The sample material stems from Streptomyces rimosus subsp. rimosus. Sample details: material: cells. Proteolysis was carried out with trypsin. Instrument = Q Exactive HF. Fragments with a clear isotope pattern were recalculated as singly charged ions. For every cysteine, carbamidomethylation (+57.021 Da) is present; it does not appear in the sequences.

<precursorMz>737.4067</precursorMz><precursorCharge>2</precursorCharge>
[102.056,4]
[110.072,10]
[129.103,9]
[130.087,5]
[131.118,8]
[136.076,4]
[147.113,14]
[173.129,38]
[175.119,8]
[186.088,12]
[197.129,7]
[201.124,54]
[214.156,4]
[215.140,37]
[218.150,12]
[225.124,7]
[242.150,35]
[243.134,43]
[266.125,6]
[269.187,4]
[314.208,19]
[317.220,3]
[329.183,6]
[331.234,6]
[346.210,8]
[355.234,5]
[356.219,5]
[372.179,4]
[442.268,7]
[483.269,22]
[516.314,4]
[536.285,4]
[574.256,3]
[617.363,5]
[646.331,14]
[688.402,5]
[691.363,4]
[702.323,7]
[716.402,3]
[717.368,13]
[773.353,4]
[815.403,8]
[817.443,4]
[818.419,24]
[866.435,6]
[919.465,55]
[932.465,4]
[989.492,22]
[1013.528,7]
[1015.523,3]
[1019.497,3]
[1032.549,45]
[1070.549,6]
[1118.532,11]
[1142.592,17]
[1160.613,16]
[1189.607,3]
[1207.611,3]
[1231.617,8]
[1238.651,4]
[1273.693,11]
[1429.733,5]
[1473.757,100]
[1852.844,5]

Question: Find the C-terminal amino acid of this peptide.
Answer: Lysine, K.

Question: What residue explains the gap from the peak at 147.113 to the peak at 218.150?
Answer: The observed gap, 71.037, agrees with the residue mass of alanine (A), 71.037.

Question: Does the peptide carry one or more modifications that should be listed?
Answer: Negative.

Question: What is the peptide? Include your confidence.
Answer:
  SLLQLTTAYHQAK (secure)

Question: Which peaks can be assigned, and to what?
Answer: 147.113 (y1+), 218.150 (y2+), 346.210 (y3+), 483.269 (y4+), 646.331 (y5+), 717.368 (y6+), 818.419 (y7+), 919.465 (y8+), 1032.549 (y9+), 1160.613 (y10+), 1273.693 (y11+), 201.124 (b2+), 314.208 (b3+), 442.268 (b4+), 129.103 (y1-H2O+), 130.087 (y1-NH3+), 329.183 (y3-NH3+), 1015.523 (y9-NH3+), 1142.592 (y10-H2O+), 1238.651 (b11-H2O+), 173.129 (a2+), 197.129 (int(LT-H2O)), 214.156 (int(LQ-CO)), 215.140 (int(LT)), 242.150 (int(LQ)), 266.125 (int(HQ)), 355.234 (int(LLQ)), 110.072 (H immonium), 136.076 (Y immonium)

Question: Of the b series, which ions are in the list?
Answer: b2, b3 and b4.

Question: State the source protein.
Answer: Demethylspheroidene O-methyltransferase (crtF1, A0ABY3YU44), residues 14 to 26.